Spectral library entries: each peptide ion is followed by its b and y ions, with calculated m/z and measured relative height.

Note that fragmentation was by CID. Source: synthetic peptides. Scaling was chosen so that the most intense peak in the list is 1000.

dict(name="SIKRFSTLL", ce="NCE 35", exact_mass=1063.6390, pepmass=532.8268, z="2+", Mz=[201.123,245.186,316.698,329.218,346.234,360.214,368.721,410.737,433.266,467.279,485.319,489.311,580.334,632.388,719.420,736.435,820.468,864.530,933.552], rel=[150,100,20,30,40,60,10,60,690,1000,180,110,30,140,230,230,120,360,110], ion=["b2","y2","b5^2","b3","y3","b6^2","y6^2","b7^2","y4","b8^2","b4","y8^2","y5","b5","b6","y6","b7","y7","b8"])

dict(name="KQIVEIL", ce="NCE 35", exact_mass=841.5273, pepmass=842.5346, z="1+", Mz=[257.161,370.245,469.313,586.381,598.356,711.440,714.440], rel=[10,70,130,20,280,1000,40], ion=["b2","b3","b4","y5","b5","b6","y6"])

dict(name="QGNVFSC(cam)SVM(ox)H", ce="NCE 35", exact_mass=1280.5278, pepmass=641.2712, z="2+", Mz=[186.087,300.130,303.112,368.641,399.199,402.181,442.175,489.213,491.710,546.267,548.731,577.242,633.299,649.243,736.275,793.330,880.362,883.344,979.430,982.412,1096.455,1126.466,1153.476], rel=[20,50,60,20,90,40,20,150,40,60,60,40,730,80,710,20,30,1000,20,80,40,130,10], ion=["b2","b3","y2","y6^2","b4","y3","y7^2","y4","y8^2","b5","y9^2","y10^2","b6","y5","y6","b7","b8","y7","b9","y8","y9","b10","y10"])

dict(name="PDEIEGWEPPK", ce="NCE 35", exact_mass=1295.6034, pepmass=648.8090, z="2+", Mz=[213.087,244.166,341.218,342.130,421.706,455.214,470.261,542.769,584.256,641.278,656.340,713.362,827.357,842.404,955.488,956.400,1053.452,1084.531,1150.505,1199.558], rel=[140,210,1000,490,10,310,160,30,310,40,40,690,160,820,310,910,160,310,30,150], ion=["b2","y2","y3","b3","y7^2","b4","y4","y9^2","b5","b6","y5","y6","b7","y7","y8","b8","b9","y9","b10","y10"])

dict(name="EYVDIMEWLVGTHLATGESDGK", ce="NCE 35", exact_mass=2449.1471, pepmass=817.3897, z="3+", Mz=[293.113,507.746,535.236,558.270,586.781,592.257,620.293,636.315,692.857,693.305,751.333,764.342,785.897,787.371,850.418,877.426,879.432,880.376,915.938,929.956,958.467,972.480,1029.994,1079.528,1161.060,1278.608], rel=[20,50,10,50,390,60,40,200,80,200,20,70,270,80,340,40,30,20,1000,20,10,200,460,260,110,20], ion=["b2","y10^2","y5","y11^2","y12^2","y6","b5","y13^2","y14^2","y7","b6","y8","y15^2","b13^2","y16^2","y9","b15^2","b7","y17^2","b16^2","b17^2","y18^2","y19^2","y20^2","y21^2","b10"])

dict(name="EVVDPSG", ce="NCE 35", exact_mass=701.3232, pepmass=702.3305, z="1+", Mz=[229.118,260.124,328.187,375.151,443.214,474.219,540.266,573.288,627.298], rel=[20,1000,20,560,760,260,70,30,170], ion=["b2","y3","b3","y4","b4","y5","b5","y6","b6"])

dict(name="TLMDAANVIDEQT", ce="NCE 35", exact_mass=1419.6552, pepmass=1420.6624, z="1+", Mz=[603.281,605.278,704.346,717.324,816.392,818.389,889.426,929.476,960.463,1044.503,1075.490,1173.546,1206.531,1301.604], rel=[91,45,45,182,1000,364,45,636,182,409,91,636,91,364], ion=["b6","y5","y6","b7","b8","y7","y8","b9","y9","b10","y10","b11","y11","b12"])

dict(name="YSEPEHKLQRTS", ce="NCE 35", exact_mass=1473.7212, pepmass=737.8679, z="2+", Mz=[251.103,363.199,380.145,435.251,491.257,492.743,499.773,548.299,604.341,606.241,612.820,634.823,656.336,685.347,732.436,743.299,869.495,871.394,984.479,998.538,1095.591,1112.537,1224.633], rel=[10,90,30,220,180,60,40,1000,640,50,60,160,110,170,140,30,300,140,60,30,240,50,10], ion=["b2","y3","b3","y7^2","y4","b8^2","y8^2","y9^2","y5","b5","y10^2","b10^2","y11^2","b11^2","y6","b6","y7","b7","b8","y8","y9","b9","y10"])

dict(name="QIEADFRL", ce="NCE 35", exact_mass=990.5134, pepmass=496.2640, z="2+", Mz=[242.150,275.653,288.203,371.193,375.693,430.717,432.235,435.271,442.230,550.298,557.257,621.336,750.378,860.426,863.462], rel=[190,30,530,90,310,790,50,1000,40,910,170,600,410,230,30], ion=["b2","y4^2","y2","b3","y6^2","b7^2","y7^2","y3","b4","y4","b5","y5","y6","b7","y7"])

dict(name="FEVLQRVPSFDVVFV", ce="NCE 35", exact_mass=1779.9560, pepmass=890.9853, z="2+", Mz=[265.155,277.118,364.223,376.187,463.292,485.279,578.318,582.824,602.330,617.329,646.854,659.843,703.396,709.377,725.387,752.930,758.912,773.430,817.451,832.446,872.499,909.472,969.552,1008.540,1056.584,1164.641,1203.652,1292.700,1318.679,1405.784,1417.747,1516.816], rel=[20,10,20,20,20,20,40,10,20,70,220,70,50,520,250,20,1000,380,40,990,1000,320,30,40,60,30,120,40,50,10,110,70], ion=["y2","b2","y3","b3","y4","b8^2","y5","y10^2","b10^2","b5","y11^2","b11^2","y12^2","b12^2","y6","y13^2","b13^2","b6","y14^2","b14^2","b7","y8","b8","y9","b9","y10","b10","y11","b11","y12","b12","b13"])

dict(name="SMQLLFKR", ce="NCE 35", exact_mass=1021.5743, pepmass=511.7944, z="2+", Mz=[175.119,219.080,303.214,338.729,347.138,402.758,424.739,450.282,460.222,468.278,563.366,573.307,676.450,720.375,804.509,848.470], rel=[283,207,141,33,391,598,54,870,337,272,967,185,1000,65,750,22], ion=["y1","b2","y2","y5^2","b3","y6^2","b7^2","y3","b4","y7^2","y4","b5","y5","b6","y6","b7"])